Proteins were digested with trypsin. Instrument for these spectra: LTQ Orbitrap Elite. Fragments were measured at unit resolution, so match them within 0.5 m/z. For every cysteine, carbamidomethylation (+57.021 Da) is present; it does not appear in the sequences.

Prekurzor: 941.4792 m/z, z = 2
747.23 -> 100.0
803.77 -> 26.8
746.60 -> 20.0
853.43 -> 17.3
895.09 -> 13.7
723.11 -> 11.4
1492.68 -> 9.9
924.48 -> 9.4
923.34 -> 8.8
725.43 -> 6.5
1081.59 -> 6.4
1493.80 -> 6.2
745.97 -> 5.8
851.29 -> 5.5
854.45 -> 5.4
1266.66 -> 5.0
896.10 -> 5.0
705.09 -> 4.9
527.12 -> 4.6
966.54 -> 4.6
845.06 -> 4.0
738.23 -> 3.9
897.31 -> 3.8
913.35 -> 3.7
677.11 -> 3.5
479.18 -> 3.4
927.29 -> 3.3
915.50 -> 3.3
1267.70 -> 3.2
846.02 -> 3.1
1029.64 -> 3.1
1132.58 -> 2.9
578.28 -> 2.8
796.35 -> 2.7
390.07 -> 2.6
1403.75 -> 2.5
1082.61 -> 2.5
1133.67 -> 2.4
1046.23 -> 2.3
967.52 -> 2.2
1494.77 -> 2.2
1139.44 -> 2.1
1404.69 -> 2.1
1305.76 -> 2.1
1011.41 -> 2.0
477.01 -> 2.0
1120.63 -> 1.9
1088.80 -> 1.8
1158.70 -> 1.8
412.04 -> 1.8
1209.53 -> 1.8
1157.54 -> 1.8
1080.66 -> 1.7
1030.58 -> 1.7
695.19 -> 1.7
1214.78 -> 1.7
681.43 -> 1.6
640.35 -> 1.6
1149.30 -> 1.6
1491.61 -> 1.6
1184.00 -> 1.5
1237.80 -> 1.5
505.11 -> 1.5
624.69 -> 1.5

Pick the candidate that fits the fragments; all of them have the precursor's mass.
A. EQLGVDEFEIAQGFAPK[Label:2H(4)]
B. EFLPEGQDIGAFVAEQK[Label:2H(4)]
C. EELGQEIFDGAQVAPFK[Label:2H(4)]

B (EFLPEGQDIGAFVAEQK[Label:2H(4)]). Series b and y, matched ions: 1 for A, 16 for B and 0 for C.

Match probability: 99%
Matched peaks:
479.18,y4+
578.28,y5+
725.43,y6+
747.23,y14++
796.35,y7+
803.77,y15++
853.43,y8+
854.45,y8+ iso1
966.54,y9+
967.52,y9+ iso1
1011.41,b9-H2O+
1081.59,y10+
1082.61,y10+ iso1
1139.44,b11-H2O+
1157.54,b11+
1266.66,y12+
1267.70,y12+ iso1
1403.75,b13+
1404.69,b13+ iso1
1492.68,y14+
1493.80,y14+ iso1